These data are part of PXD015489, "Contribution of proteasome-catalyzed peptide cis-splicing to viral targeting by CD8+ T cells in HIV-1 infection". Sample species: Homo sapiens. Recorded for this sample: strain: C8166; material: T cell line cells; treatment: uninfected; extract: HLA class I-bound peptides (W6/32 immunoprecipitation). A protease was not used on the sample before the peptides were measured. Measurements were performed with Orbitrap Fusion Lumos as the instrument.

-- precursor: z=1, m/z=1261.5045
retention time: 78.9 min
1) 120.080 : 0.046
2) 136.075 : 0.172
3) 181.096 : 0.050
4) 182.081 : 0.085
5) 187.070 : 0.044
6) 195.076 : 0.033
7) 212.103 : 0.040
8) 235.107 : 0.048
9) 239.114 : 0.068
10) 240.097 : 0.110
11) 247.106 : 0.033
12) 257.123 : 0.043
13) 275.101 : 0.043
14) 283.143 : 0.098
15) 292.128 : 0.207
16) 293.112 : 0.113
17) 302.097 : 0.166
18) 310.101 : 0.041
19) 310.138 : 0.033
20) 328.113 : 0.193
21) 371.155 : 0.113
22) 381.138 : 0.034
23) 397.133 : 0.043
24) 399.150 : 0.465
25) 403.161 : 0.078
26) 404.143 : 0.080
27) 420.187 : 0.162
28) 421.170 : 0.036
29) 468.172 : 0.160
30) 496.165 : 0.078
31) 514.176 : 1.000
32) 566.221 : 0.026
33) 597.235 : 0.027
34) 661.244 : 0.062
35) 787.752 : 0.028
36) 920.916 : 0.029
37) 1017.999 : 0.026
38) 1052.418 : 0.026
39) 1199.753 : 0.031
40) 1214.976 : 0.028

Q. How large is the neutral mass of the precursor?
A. 1260.497 Da. Working: subtract the proton mass 1.00728 from the m/z, then multiply by 1.

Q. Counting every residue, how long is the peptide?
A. The peptide is 10 residues long.

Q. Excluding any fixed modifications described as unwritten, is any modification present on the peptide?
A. Yes, the following: cyclisation to pyroglutamate on the N-terminus.

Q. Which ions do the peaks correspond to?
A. {"182.081": "y1", "310.138": "y2", "328.113": "b3", "399.150": "b4", "514.176": "b5", "661.244": "b6", "292.128": "y2-H2O", "420.187": "y3-H2O", "496.165": "b5-H2O", "371.155": "a4", "187.070": "int. DA", "257.123": "int. QQ", "302.097": "int. DAD", "120.080": "imm F", "136.075": "imm Y"}

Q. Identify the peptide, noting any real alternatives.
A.
1. [Gln->pyro-Glu]-QTDADFYQQY (confident, 99%)

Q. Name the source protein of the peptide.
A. Zinc finger and BTB domain-containing protein 17 (ZBTB17, Q13105), residues 748 to 757.

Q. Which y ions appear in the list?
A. y1 and y2.

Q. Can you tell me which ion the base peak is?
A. Peak at m/z 514.176, assigned b5: the first 5 residues (QTDAD), charge 1+.

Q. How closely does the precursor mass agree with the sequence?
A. Calculated m/z 1261.5008 implies an error of +3.0 ppm.